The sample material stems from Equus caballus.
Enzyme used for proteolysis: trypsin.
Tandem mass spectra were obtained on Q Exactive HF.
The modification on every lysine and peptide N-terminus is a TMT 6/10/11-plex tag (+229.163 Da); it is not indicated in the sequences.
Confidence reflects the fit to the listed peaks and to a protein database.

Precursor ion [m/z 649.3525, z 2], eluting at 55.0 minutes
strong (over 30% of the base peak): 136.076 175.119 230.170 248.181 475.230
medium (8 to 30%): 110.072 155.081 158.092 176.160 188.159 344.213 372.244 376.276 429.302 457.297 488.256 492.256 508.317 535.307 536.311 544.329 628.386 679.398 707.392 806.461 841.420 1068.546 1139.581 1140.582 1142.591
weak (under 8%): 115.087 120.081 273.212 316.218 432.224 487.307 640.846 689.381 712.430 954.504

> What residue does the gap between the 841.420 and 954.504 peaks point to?
Gap of 113.084 observed, consistent with residue mass 113.084 for leucine or isoleucine (L/I).

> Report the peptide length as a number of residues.
Peptide length = 9 residues.

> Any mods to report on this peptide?
The answer is no.

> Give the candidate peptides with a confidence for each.
NLSYVPGYR 0.99

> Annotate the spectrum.
cleaved tag 230.17 | y_1 175.12 | imm(Y) 136.08 | y_4-NH3 475.23 | b_4 707.39 | b_1 344.21 | b_3 544.33 | b_5 806.46 | b_2 457.30 | y_4 492.26 | y_7 841.42 | a_2 429.30 | y_1-NH3 158.09 | a_4 679.40 | y_8 954.50 | a_1 316.22 | b_4-H2O 689.38 | parent-NH3 2+ 640.85